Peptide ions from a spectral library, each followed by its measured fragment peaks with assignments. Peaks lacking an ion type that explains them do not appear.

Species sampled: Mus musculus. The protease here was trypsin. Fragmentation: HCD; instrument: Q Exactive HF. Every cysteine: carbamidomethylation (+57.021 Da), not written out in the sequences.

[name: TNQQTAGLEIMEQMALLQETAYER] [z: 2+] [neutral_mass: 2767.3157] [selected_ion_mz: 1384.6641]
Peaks
175.119[811] <y1+>
216.100[228] <b2+>
344.157[470] <b3+>
467.223[320] <y3+>
639.305[410] <y5+>
896.409[481] <y7+>
1009.493[873] <y8+>
1122.562[790] <y9+>
1193.602[469] <y10+>
1324.674[304] <y11+>
1452.719[341] <y12+>
1581.745[331] <y13+>
1712.780[1000] <y14+>
1825.857[322] <y15+>
1954.909[931] <y16+>
//
Estimated probability: 99%

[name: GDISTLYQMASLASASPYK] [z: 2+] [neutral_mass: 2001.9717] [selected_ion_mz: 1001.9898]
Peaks
136.075[284] <immonium Y>
147.112[161] <y1+>
187.144[111] <int(TL-CO)>
201.122[152] <int(IS)>
215.138[107] <int(TL)>
233.127[153] <int(PY-CO)>
261.123[134] <int(PY)>
284.160[423] <int(IST-H2O)>
286.139[531] <b3+>
292.128[209] <int(YQ)>
302.169[117] <int(IST)>
310.175[169] <y2+>
355.159[155] <b4-H2O+>
373.171[133] <b4+>
407.228[1000] <y3+>
456.207[392] <b5-H2O+>
474.219[217] <b5+>
494.261[651] <y4+>
565.298[199] <y5+>
569.290[178] <b6-H2O+>
587.304[143] <b6+>
652.329[559] <y6+>
723.365[438] <y7+>
836.450[241] <y8+>
923.481[556] <y9+>
994.518[669] <y10+>
1125.558[704] <y11+>
1236.593[325] <y12-NH3+>
1253.613[583] <y12+>
1416.680[866] <y13+>
1529.771[252] <y14+>
//
Estimated probability: 99%